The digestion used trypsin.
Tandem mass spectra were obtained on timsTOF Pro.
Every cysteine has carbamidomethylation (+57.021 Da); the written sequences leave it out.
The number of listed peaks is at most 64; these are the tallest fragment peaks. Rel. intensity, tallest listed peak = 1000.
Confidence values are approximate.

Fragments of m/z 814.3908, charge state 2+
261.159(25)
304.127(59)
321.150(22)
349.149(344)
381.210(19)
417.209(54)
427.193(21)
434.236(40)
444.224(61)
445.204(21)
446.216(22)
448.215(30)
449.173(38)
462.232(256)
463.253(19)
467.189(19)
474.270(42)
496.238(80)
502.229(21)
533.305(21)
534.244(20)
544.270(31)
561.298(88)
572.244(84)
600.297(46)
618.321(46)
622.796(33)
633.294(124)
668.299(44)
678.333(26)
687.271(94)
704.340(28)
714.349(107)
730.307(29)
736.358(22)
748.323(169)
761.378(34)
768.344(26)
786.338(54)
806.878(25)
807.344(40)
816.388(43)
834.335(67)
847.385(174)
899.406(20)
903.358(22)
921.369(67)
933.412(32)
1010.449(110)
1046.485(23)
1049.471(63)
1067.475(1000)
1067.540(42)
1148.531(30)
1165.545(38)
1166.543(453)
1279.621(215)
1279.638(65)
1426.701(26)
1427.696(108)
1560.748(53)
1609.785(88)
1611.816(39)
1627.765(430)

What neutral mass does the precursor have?
It is 1626.767 Da, since (m/z − 1.00728) × 2 gives that value.

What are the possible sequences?
SNFLVGYVDHDFSK
How sure: confident

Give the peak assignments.
261.159 internal FL
321.150 a3
349.149 b3
381.210 y3
434.236 a4
444.224 b4-18
445.204 b4-17
462.232 b4
467.189 internal VDHD
474.270 internal NFLV
496.238 y4
533.305 a5
534.244 y9^2
544.270 b5-17
561.298 b5
618.321 b6
633.294 y5
730.307 y6-18
748.323 y6
847.385 y7
1010.449 y8
1049.471 y9-18
1067.475 y9
1148.531 y10-18
1166.543 y10
1279.638 y11
1426.701 y12
1627.765 parent